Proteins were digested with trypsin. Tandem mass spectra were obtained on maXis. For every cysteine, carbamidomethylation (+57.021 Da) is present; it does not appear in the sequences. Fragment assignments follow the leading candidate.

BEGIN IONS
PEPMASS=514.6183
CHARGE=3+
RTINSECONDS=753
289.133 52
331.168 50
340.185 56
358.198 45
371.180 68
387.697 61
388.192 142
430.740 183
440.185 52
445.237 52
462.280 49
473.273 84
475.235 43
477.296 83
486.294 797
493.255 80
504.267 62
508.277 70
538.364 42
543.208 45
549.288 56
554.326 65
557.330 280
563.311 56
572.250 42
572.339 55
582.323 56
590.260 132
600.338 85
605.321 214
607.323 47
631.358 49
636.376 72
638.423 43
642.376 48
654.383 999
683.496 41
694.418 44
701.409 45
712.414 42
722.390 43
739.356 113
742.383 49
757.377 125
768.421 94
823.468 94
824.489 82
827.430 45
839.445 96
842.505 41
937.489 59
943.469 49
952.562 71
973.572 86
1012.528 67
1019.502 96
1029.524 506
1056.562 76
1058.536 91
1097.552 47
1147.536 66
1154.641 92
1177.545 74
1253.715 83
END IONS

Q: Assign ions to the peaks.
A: 486.294 y4 | 557.330 y5 +A | 654.383 y6 +P | 824.489 y8 +GL | 1154.641 y11 +SN[Deamidated]K | 1253.715 y12 +V | 289.133 b2 +CK | 475.235 b4 +VS | 590.260 b5 +N[Deamidated] | 388.192 b7²⁺ +KG | 493.255 b9²⁺ +LP | 1056.562 b10 +A | 636.376 y6-H2O | 371.180 b3-NH3 | 572.250 b5-H2O | 340.185 internal PIE | 508.277 internal PAPIE

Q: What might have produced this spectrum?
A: CKVSN[Deamidated]KGLPAPIEK
Estimated confidence: confident

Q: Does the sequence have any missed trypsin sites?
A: 2 missed, following K2 and K6.

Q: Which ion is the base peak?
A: It is y6 at m/z 654.383: the last 6 residues (PAPIEK), charge 1+.